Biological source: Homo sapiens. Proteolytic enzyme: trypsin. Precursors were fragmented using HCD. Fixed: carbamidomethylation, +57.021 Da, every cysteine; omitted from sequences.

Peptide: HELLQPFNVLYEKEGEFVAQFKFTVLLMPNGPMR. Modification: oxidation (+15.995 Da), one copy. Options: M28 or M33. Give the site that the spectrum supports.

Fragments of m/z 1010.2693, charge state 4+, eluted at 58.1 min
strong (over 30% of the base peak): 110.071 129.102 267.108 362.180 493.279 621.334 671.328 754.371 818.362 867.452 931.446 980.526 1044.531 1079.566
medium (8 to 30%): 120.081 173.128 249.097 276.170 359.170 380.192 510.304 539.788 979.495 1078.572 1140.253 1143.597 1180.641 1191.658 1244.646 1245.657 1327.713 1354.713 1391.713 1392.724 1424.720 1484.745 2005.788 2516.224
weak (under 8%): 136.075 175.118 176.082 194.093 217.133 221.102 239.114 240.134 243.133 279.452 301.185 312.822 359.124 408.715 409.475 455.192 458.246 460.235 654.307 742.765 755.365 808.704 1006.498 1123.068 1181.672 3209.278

For y(4) at 460.235 and y(6) at 671.328, M28 gives a match and placement on M33 gives none. The site turns out to be M28: HELLQPFNVLYEKEGEFVAQFKFTVLLM[+15.9949]PNGPMR.

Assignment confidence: 99%
Labelled peaks: [(110.071, "imm(H)"), (120.081, "imm(F)"), (136.075, "imm(Y)"), (175.118, "y(1)"), (239.114, "a(2)"), (243.133, "internal-EL"), (249.097, "b(2)-18"), (267.108, "b(2)"), (276.170, "internal-FK"), (359.170, "internal-PFN"), (362.180, "b(3)-18"), (380.192, "b(3)"), (460.235, "y(4)"), (493.279, "b(4)"), (539.788, "b(9)(2+)"), (621.334, "b(5)"), (654.307, "y(6)-17"), (671.328, "y(6)"), (818.362, "y(7)"), (867.452, "y(8)-64"), (931.446, "y(8)"), (979.495, "b(8)"), (980.526, "y(9)-64"), (1044.531, "y(9)"), (1078.572, "b(9)"), (1143.597, "y(10)"), (1180.641, "y(11)-64"), (1191.658, "b(10)"), (1244.646, "y(11)"), (1245.657, "y(11) iso1"), (1327.713, "y(12)-64"), (1354.713, "b(11)"), (1391.713, "y(12)"), (1392.724, "y(12) iso1")]